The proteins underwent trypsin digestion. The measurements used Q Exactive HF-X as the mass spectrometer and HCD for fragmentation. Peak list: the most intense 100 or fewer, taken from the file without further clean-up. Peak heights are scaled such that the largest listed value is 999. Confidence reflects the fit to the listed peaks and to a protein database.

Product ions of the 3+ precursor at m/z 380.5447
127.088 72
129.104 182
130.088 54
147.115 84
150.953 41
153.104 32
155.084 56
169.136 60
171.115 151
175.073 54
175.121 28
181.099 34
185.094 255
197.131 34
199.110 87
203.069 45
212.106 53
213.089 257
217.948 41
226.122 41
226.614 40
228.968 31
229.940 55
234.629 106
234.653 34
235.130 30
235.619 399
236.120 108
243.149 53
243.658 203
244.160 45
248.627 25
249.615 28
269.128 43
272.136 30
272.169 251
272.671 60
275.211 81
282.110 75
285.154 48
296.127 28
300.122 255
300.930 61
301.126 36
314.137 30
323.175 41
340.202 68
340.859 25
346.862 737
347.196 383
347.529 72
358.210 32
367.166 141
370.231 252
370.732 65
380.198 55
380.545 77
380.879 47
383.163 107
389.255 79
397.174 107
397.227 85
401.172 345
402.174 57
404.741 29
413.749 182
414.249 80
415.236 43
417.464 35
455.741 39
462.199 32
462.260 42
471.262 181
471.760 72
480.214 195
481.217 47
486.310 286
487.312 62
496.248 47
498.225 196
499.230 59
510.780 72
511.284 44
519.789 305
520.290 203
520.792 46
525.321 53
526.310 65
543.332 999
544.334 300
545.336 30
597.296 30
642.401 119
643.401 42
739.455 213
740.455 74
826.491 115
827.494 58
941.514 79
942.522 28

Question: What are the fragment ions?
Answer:
- y1, 147.115
- y2, 275.211
- y3, 389.255
- y4, 486.310
- y4++, 243.658
- y5, 543.332
- y5++, 272.169
- y6, 642.401
- y7, 739.455
- y7++, 370.231
- y8, 826.491
- y8++, 413.749
- y9, 941.514
- y9++, 471.262
- y10++, 519.789
- y10+++, 346.862
- b2, 199.110
- b3, 314.137
- b4, 401.172
- b5, 498.225
- b6, 597.296
- y1-H2O, 129.104
- y1-NH3, 130.088
- y5-NH3, 526.310
- y8-H2O++, 404.741
- y9-H2O++, 462.260
- y10-H2O++, 510.780
- b2-H2O, 181.099
- b3-H2O, 296.127
- b4-H2O, 383.163
- b5-H2O, 480.214
- a2, 171.115
- parent+++, 380.545
- int. GP-CO, 127.088
- int. GP, 155.084
- int. PV-CO, 169.136
- int. DS-CO, 175.073
- int. SP, 185.094
- int. PV, 197.131
- int. DS, 203.069
- int. PN, 212.106
- int. PD, 213.089
- int. NK, 243.149
- int. GPN, 269.128
- int. PDS-H2O, 282.110
- int. PDS, 300.122
- int. PNK, 340.202
- int. PDSP, 397.174
- int. GPNK, 397.227
- int. PDSPV, 496.248
- y4++ isotope, 244.160
- y5++ isotope, 272.671
- int. PDS isotope, 301.126
- y10+++ isotope, 347.196
- y10+++ 2nd isotope, 347.529
- y7++ isotope, 370.732
- parent+++ isotope, 380.879
- b4 isotope, 402.174
- y8++ isotope, 414.249
- y9++ isotope, 471.760
- b5-H2O isotope, 481.217
- y4 isotope, 487.312
- b5 isotope, 499.230
- y10-H2O++ isotope, 511.284
- y10++ isotope, 520.290
- y10++ 2nd isotope, 520.792
- y5 isotope, 544.334
- y5 2nd isotope, 545.336
- y6 isotope, 643.401
- y7 isotope, 740.455
- y8 isotope, 827.494
- y9 isotope, 942.522

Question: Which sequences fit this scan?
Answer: TPDSPVGPNKK
Est. probability: 99%